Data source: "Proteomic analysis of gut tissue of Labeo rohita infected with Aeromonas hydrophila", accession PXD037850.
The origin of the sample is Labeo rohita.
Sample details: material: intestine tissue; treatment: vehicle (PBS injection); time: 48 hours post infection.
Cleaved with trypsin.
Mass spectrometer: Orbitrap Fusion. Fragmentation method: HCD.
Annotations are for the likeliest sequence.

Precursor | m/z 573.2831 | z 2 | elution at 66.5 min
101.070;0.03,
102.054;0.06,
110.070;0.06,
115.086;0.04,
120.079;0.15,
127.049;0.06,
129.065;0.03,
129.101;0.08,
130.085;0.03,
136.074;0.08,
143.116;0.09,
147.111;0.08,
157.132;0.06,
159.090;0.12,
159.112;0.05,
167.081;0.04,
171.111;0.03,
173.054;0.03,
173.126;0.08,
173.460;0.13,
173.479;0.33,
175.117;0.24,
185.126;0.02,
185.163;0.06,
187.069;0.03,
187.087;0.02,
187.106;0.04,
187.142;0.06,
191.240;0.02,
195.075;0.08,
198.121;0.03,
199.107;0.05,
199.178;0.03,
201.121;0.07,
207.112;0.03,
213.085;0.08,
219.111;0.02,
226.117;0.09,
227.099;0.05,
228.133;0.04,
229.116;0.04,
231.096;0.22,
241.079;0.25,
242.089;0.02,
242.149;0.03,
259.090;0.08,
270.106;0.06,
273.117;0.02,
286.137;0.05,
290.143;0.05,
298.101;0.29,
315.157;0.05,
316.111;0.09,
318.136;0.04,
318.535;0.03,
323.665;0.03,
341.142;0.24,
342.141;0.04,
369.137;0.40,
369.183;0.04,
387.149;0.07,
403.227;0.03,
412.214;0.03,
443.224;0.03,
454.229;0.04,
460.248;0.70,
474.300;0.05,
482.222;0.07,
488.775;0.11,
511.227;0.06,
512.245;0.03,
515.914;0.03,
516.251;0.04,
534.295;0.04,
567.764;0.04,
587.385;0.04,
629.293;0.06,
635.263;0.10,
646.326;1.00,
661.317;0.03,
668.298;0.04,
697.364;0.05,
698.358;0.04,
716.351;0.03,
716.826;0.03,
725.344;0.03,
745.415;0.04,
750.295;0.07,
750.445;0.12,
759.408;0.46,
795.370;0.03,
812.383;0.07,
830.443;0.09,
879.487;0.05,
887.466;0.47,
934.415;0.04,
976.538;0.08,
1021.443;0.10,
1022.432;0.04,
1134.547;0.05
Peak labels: 175.117 is y1 +R, 290.143 is y2 +D, 403.227 is y3 +L, 460.248 is y4 +G, 646.326 is y5 +W, 323.665 is y5 2+, 759.408 is y6 +L, 830.443 is y7 +A, 887.466 is y8 +G, 259.090 is b2 +EE, 316.111 is b3 +G, 387.149 is b4 +A, 273.117 is y2-NH3, 443.224 is y4-NH3, 629.293 is y5-NH3, 241.079 is b2-H2O, 298.101 is b3-H2O, 369.137 is b4-H2O, 482.222 is b5-H2O, 668.298 is b6-H2O, 102.054 is a1, 231.096 is a2, 101.070 is internal GA-CO, 129.065 is internal GA, 143.116 is internal GL-CO, 157.132 is internal AL-CO, 171.111 is internal GL, 185.126 is internal AL, 187.069 is internal EG, 201.121 is internal LD-CO, 229.116 is internal LD, 242.149 is internal GAL, 286.137 is internal GLD, 159.090 is imm W
Possible peptides:
- EEGALWGLDR (confident, 99%)
Modified residues: none
Formula: C50H76N14O17
Share of listed intensity explained: 57%
Cleavages seen: 8 of 9
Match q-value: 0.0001
Stretches of unproven order: none